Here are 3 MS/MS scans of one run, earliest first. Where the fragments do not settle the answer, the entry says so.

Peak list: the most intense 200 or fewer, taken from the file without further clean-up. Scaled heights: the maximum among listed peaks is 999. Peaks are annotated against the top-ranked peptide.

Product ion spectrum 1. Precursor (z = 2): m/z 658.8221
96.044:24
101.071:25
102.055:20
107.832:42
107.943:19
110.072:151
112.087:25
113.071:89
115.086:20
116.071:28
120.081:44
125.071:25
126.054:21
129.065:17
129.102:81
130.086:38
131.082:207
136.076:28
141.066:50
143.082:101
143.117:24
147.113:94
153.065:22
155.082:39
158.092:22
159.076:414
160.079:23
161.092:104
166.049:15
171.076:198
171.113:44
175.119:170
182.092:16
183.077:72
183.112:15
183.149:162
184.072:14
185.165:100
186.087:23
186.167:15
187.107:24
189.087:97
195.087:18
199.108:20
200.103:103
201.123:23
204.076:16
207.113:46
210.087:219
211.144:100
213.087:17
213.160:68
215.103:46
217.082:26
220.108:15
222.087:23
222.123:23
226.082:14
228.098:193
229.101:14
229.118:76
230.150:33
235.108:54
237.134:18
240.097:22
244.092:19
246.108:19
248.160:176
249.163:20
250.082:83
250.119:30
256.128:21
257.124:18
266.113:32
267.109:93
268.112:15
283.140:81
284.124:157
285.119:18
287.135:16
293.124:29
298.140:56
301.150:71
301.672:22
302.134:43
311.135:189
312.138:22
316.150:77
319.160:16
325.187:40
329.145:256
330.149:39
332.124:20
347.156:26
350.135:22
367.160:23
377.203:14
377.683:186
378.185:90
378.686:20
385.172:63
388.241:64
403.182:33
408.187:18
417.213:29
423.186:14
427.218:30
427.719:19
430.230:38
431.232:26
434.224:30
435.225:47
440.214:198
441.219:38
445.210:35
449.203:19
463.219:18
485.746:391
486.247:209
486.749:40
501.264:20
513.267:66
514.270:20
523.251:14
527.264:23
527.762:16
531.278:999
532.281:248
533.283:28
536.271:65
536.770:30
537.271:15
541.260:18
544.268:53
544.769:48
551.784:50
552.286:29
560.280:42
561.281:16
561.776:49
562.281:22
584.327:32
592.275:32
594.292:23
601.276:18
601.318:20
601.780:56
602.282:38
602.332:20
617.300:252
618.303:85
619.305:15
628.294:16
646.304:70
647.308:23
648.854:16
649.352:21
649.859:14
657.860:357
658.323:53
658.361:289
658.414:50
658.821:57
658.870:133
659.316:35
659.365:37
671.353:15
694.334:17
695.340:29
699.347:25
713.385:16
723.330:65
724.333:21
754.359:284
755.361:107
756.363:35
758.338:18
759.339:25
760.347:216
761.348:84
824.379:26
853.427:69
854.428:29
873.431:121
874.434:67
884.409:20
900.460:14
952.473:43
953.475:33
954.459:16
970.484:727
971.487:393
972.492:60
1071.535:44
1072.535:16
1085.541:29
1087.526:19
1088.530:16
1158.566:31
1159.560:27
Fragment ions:
| m/z | ion |
|---|---|
| 175.119 | y1 |
| 560.280 | y5 |
| 617.300 | y6 |
| 754.359 | y7 |
| 377.683 | y7 2+ |
| 853.427 | y8 |
| 427.218 | y8 2+ |
| 1087.526 | y10 |
| 544.268 | y10 2+ |
| 601.780 | y11 2+ |
| 229.118 | b2 |
| 316.150 | b3 |
| 463.219 | b4 |
| 699.347 | b6 |
| 158.092 | y1-NH3 |
| 287.135 | y2-NH3 |
| 298.140 | b3-H2O |
| 445.210 | b4-H2O |
| 201.123 | a2 |
| 435.225 | a4 |
| 671.353 | a6 |
| 658.323 | prec 2+ |
| 101.071 | Q immonium |
| 102.055 | E immonium |
| 110.072 | H immonium |
| 112.087 | R-NH3 immonium |
| 120.081 | F immonium |
| 378.185 | y7 2+ isotope |
| 378.686 | y7 2+ 2nd isotope |
| 427.719 | y8 2+ isotope |
| 544.769 | y10 2+ isotope |
| 561.281 | y5 isotope |
| 602.282 | y11 2+ isotope |
| 618.303 | y6 isotope |
| 619.305 | y6 2nd isotope |
| 658.821 | prec 2+ isotope |
| 755.361 | y7 isotope |
| 756.363 | y7 2nd isotope |
| 854.428 | y8 isotope |
| 1088.530 | y10 isotope |
Top hit: IDSFVHGGAQER via the M+1 peak
Estimated confidence: 90%
Lower-ranked matches: none in contention
Modifications: none; Protein match: Cysteine desulfurase IscS (iscS1, L7VQR6); Neutral mass: 1315.630 Da (M+1 peak)

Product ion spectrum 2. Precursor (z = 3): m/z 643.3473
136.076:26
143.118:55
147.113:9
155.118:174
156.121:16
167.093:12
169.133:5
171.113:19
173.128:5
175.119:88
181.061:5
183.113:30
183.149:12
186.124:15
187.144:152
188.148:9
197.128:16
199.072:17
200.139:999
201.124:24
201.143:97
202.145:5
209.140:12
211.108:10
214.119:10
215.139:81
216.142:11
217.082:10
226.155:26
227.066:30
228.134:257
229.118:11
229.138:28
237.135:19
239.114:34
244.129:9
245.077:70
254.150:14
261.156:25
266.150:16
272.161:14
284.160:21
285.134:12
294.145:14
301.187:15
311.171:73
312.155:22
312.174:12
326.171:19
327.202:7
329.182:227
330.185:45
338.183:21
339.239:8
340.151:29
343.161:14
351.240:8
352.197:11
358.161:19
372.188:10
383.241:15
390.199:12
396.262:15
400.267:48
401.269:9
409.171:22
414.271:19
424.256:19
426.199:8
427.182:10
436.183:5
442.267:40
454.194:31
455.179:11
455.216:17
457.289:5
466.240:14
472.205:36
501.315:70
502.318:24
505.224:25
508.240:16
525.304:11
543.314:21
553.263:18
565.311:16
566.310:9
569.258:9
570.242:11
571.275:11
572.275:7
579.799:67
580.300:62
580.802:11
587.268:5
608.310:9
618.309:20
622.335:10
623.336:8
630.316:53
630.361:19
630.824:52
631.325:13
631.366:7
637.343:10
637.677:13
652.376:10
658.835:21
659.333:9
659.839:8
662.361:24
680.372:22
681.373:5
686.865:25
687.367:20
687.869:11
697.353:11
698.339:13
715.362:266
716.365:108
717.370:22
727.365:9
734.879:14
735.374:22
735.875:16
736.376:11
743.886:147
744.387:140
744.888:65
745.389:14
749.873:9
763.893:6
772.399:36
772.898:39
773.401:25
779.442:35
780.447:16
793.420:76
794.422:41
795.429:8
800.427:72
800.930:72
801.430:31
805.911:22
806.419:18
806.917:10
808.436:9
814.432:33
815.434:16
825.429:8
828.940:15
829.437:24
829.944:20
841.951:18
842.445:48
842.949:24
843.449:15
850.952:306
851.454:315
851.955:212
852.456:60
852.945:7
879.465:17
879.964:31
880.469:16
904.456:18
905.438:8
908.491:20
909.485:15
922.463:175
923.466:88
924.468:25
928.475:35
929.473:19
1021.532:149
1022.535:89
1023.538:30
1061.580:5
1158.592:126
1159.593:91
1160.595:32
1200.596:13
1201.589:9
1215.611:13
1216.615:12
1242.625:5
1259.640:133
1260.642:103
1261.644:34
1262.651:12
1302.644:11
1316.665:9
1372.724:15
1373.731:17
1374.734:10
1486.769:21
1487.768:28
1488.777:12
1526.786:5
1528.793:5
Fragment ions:
| m/z | ion |
|---|---|
| 175.119 | y1 |
| 400.267 | y3 |
| 501.315 | y4 |
| 630.361 | y5 |
| 793.420 | y6 |
| 922.463 | y7 |
| 1021.532 | y8 |
| 1158.592 | y9 |
| 579.799 | y9 2+ |
| 1259.640 | y10 |
| 1372.724 | y11 |
| 686.865 | y11 2+ |
| 1486.769 | y12 |
| 743.886 | y12 2+ |
| 800.427 | y13 2+ |
| 850.952 | y14 2+ |
| 228.134 | b2 |
| 329.182 | b3 |
| 442.267 | b4 |
| 383.241 | y3-NH3 |
| 904.456 | y7-H2O |
| 905.438 | y7-NH3 |
| 734.879 | y12-H2O 2+ |
| 735.374 | y12-NH3 2+ |
| 841.951 | y14-H2O 2+ |
| 842.445 | y14-NH3 2+ |
| 311.171 | b3-H2O |
| 424.256 | b4-H2O |
| 200.139 | a2 |
| 301.187 | a3 |
| 414.271 | a4 |
| 637.343 | prec-H2O 3+ |
| 637.677 | prec-NH3 3+ |
| 187.144 | int(IT-CO) |
| 197.128 | int(IT-H2O) |
| 201.124 | int(VE-CO) |
| 209.140 | int(HV-CO) |
| 211.108 | int(VE-H2O) |
| 215.139 | int(IT) |
| 226.155 | int(PK) |
| 229.118 | int(VE) |
| 237.135 | int(HV) |
| 239.114 | int(TH) |
| 327.202 | int(TPK) |
| 338.183 | int(THV) |
| 352.197 | int(ITH) |
| 466.240 | int(NITH) |
| 136.076 | Y immonium |
| 188.148 | int(IT-CO) isotope |
| 201.143 | a2 isotope |
| 202.145 | a2 2nd isotope |
| 216.142 | int(IT) isotope |
| 229.138 | b2 isotope |
| 312.174 | b3-H2O isotope |
| 330.185 | b3 isotope |
| 401.269 | y3 isotope |
| 502.318 | y4 isotope |
| 580.300 | y9 2+ isotope |
| 580.802 | y9 2+ 2nd isotope |
| 631.366 | y5 isotope |
| 687.367 | y11 2+ isotope |
| 687.869 | y11 2+ 2nd isotope |
| 735.875 | y12-NH3 2+ isotope |
| 736.376 | y12-NH3 2+ 2nd isotope |
| 744.387 | y12 2+ isotope |
| 744.888 | y12 2+ 2nd isotope |
| 745.389 | y12 2+ 3rd isotope |
| 794.422 | y6 isotope |
| 795.429 | y6 2nd isotope |
| 800.930 | y13 2+ isotope |
| 801.430 | y13 2+ 2nd isotope |
| 842.949 | y14-NH3 2+ isotope |
| 843.449 | y14-NH3 2+ 2nd isotope |
| 851.454 | y14 2+ isotope |
| 851.955 | y14 2+ 2nd isotope |
| 852.456 | y14 2+ 3rd isotope |
| 923.466 | y7 isotope |
| 924.468 | y7 2nd isotope |
| 1022.535 | y8 isotope |
| 1023.538 | y8 2nd isotope |
| 1159.593 | y9 isotope |
| 1160.595 | y9 2nd isotope |
| 1260.642 | y10 isotope |
| 1261.644 | y10 2nd isotope |
| 1262.651 | y10 3rd isotope |
| 1373.731 | y11 isotope |
| 1374.734 | y11 2nd isotope |
| 1487.768 | y12 isotope |
| 1488.777 | y12 2nd isotope |
Top hit: (+57.02)-GITINITHVEYETPKR
Estimated confidence: 70%
Lower-ranked matches: something unlisted, 30%
Neutral mass: 1927.020 Da

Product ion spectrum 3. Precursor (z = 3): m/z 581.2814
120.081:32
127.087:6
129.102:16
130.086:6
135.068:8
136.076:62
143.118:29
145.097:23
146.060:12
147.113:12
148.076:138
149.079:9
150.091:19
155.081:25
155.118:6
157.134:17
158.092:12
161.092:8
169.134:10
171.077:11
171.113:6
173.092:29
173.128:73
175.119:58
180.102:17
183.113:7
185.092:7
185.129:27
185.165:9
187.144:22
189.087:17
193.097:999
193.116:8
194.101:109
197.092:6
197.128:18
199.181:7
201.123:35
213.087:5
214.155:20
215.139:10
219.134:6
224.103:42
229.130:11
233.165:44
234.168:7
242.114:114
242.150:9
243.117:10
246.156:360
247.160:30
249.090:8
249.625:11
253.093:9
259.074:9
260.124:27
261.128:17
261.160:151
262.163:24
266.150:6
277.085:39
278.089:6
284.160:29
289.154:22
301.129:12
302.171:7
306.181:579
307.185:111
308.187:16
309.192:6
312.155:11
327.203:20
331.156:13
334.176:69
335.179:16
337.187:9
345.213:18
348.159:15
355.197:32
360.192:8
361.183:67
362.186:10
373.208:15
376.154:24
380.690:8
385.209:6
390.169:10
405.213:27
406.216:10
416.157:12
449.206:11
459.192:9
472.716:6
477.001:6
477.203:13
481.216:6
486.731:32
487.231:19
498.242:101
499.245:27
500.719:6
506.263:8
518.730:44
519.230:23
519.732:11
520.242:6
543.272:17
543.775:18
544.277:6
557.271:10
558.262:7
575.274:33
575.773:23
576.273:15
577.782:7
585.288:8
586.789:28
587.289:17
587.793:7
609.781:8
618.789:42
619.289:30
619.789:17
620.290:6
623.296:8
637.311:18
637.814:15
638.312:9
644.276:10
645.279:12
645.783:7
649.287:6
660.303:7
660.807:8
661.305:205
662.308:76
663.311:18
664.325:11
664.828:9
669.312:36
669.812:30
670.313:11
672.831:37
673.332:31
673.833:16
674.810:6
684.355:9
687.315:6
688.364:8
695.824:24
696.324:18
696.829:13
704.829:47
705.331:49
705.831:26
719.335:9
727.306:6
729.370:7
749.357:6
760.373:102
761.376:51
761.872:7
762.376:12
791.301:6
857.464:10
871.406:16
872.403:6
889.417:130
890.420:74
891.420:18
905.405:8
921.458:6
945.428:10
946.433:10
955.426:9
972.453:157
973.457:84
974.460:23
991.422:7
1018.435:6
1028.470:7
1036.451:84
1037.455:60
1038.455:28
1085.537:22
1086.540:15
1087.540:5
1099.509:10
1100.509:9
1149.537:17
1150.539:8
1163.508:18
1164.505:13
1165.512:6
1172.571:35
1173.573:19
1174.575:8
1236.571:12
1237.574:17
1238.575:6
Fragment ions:
| m/z | ion |
|---|---|
| 175.119 | y1 |
| 246.156 | y2 |
| 361.183 | y3 |
| 498.242 | y4 |
| 249.625 | y4 2+ |
| 661.305 | y5 |
| 331.156 | y5 2+ |
| 760.373 | y6 |
| 380.690 | y6 2+ |
| 889.417 | y7 |
| 1036.451 | y8 |
| 518.730 | y8 2+ |
| 1149.537 | y9 |
| 575.274 | y9 2+ |
| 1236.571 | y10 |
| 618.789 | y10 2+ |
| 669.312 | y11 2+ |
| 704.829 | y12 2+ |
| 334.176 | b2 |
| 405.213 | b3 |
| 506.263 | b4 |
| 158.092 | y1-NH3 |
| 229.130 | y2-NH3 |
| 481.216 | y4-NH3 |
| 644.276 | y5-NH3 |
| 871.406 | y7-H2O |
| 972.453 | y8-CH4SO |
| 1018.435 | y8-H2O |
| 486.731 | y8-CH4SO 2+ |
| 1085.537 | y9-CH4SO |
| 543.272 | y9-CH4SO 2+ |
| 1172.571 | y10-CH4SO |
| 586.789 | y10-CH4SO 2+ |
| 609.781 | y10-H2O 2+ |
| 637.311 | y11-CH4SO 2+ |
| 660.303 | y11-H2O 2+ |
| 672.831 | y12-CH4SO 2+ |
| 695.824 | y12-H2O 2+ |
| 688.364 | b6-H2O |
| 193.097 | a1 |
| 306.181 | a2 |
| 145.097 | int(AT-CO) |
| 155.081 | int(AT-H2O) |
| 157.134 | int(IA-CO) |
| 161.092 | int(TS-CO) |
| 171.077 | int(TS-H2O) |
| 173.092 | int(AT) |
| 173.128 | int(SI-CO) |
| 183.113 | int(SI-H2O) |
| 185.129 | int(IA) |
| 189.087 | int(TS) |
| 201.123 | int(SI) |
| 242.114 | int(ATS-H2O) |
| 249.090 | int(M(+15.99)E-CO) |
| 253.093 | int(HD) |
| 259.074 | int(M(+15.99)E-H2O) |
| 260.124 | int(ATS) |
| 261.128 | int(IM(+15.99)) |
| 277.085 | int(M(+15.99)E) |
| 284.160 | int(TSI-H2O) |
| 301.129 | int(YH) |
| 302.171 | int(TSI) |
| 348.159 | int(SIM(+15.99)) |
| 373.208 | int(IATS) |
| 376.154 | int(M(+15.99)EV) |
| 390.169 | int(IM(+15.99)E) |
| 416.157 | int(YHD) |
| 449.206 | int(TSIM(+15.99)) |
| 477.203 | int(SIM(+15.99)E) |
| 136.076 | Y immonium |
| 194.101 | a1 isotope |
| 243.117 | int(ATS-H2O) isotope |
| 247.160 | y2 isotope |
| 278.089 | int(M(+15.99)E) isotope |
| 307.185 | a2 isotope |
| 308.187 | a2 2nd isotope |
| 309.192 | a2 3rd isotope |
| 335.179 | b2 isotope |
| 362.186 | y3 isotope |
| 406.216 | b3 isotope |
| 487.231 | y8-CH4SO 2+ isotope |
| 499.245 | y4 isotope |
| 519.230 | y8 2+ isotope |
| 519.732 | y8 2+ 2nd isotope |
| 543.775 | y9-CH4SO 2+ isotope |
| 544.277 | y9-CH4SO 2+ 2nd isotope |
| 575.773 | y9 2+ isotope |
| 576.273 | y9 2+ 2nd isotope |
| 587.289 | y10-CH4SO 2+ isotope |
| 587.793 | y10-CH4SO 2+ 2nd isotope |
| 619.289 | y10 2+ isotope |
| 619.789 | y10 2+ 2nd isotope |
| 620.290 | y10 2+ 3rd isotope |
| 637.814 | y11-CH4SO 2+ isotope |
| 638.312 | y11-CH4SO 2+ 2nd isotope |
| 660.807 | y11-H2O 2+ isotope |
| 662.308 | y5 isotope |
| 663.311 | y5 2nd isotope |
| 669.812 | y11 2+ isotope |
| 670.313 | y11 2+ 2nd isotope |
| 673.332 | y12-CH4SO 2+ isotope |
| 673.833 | y12-CH4SO 2+ 2nd isotope |
| 696.324 | y12-H2O 2+ isotope |
| 696.829 | y12-H2O 2+ 2nd isotope |
| 705.331 | y12 2+ isotope |
| 705.831 | y12 2+ 2nd isotope |
| 761.376 | y6 isotope |
| 762.376 | y6 2nd isotope |
| 872.403 | y7-H2O isotope |
| 890.420 | y7 isotope |
| 891.420 | y7 2nd isotope |
| 973.457 | y8-CH4SO isotope |
| 974.460 | y8-CH4SO 2nd isotope |
| 1037.455 | y8 isotope |
| 1038.455 | y8 2nd isotope |
| 1086.540 | y9-CH4SO isotope |
| 1087.540 | y9-CH4SO 2nd isotope |
| 1150.539 | y9 isotope |
| 1173.573 | y10-CH4SO isotope |
| 1174.575 | y10-CH4SO 2nd isotope |
| 1237.574 | y10 isotope |
| 1238.575 | y10 2nd isotope |
Top hit: (+57.02)-YIATSIM(+15.99)EVYHDAR
Estimated confidence: 70%
Lower-ranked matches: something unlisted, 30%
Neutral mass: 1740.822 Da

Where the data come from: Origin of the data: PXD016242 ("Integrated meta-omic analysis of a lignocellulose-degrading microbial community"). A cellulose-degrading, methane-producing microbial consortium (SEM1b) enriched from a biogas reactor was grown on spruce cellulose and sampled over its life cycle at eight time points in triplicate flasks. Metaproteomics, with metatranscriptomics and metabolomics, was used to estimate absolute protein and RNA levels and protein-to-RNA ratios per population over time. Experimental condition: organism: SEM1b microbial consortium (Ruminiclostridium thermocellum, Coprothermobacter proteolyticus, Methanothermobacter thermautotrophicus and others); material: cells from culture; medium: spruce cellulose medium; time: 38 h. The proteins were cleaved with trypsin. The peptide ions were fragmented by HCD; the mass spectrometer was Q Exactive.